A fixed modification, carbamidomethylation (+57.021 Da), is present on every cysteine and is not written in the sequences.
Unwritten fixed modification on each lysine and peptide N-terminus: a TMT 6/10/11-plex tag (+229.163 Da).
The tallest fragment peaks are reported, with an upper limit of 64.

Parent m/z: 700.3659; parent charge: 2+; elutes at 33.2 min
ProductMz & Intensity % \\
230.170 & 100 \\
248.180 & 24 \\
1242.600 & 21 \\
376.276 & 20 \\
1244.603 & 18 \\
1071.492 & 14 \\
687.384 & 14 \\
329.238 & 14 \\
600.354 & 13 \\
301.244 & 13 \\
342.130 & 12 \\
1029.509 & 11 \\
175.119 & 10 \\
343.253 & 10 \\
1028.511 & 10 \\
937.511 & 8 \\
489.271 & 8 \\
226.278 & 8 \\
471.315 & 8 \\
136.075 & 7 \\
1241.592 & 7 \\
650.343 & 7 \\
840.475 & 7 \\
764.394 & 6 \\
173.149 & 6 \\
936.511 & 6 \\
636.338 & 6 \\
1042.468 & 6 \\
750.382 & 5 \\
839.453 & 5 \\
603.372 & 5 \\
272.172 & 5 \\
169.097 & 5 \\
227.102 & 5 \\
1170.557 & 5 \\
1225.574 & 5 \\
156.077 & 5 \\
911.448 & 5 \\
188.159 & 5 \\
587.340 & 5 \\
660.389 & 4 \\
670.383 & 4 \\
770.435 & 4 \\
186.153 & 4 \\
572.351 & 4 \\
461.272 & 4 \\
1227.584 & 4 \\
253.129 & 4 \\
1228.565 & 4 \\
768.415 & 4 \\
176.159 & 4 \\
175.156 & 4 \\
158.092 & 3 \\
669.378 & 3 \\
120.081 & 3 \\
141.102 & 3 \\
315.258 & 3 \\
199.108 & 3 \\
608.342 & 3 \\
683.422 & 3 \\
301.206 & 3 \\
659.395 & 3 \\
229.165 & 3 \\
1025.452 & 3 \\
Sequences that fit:
  VCFNCNK | 99%
PTMs: only the fixed ones
Formula: C54[13C]8H100N14[15N]2O16S2
Calculated mass: 1398.7154 Da
Mass error: +1.3 ppm
Cleavages seen: 5 of 6
Protein's organism: Homo sapiens
Observed mass: 1398.717 Da
Annotation: {"whole tag": 230.17, "y1": 376.28, "y6": 1071.49, "b1": 329.24, "a1": 301.24, "b2": 489.27, "y3": 650.34, "y4": 764.39, "b3": 636.34, "b4": 750.38, "a2": 461.27, "imm F": 120.08, "a3": 608.34}

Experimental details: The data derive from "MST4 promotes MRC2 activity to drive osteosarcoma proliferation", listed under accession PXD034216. Derived from Homo sapiens. Sample details: strain: SaOS-2; material: osteosarcoma cells; tmt mix: MST4 overexpression and empty vector control, three replicates each. Digested with trypsin. Acquisition: HCD on Orbitrap Fusion.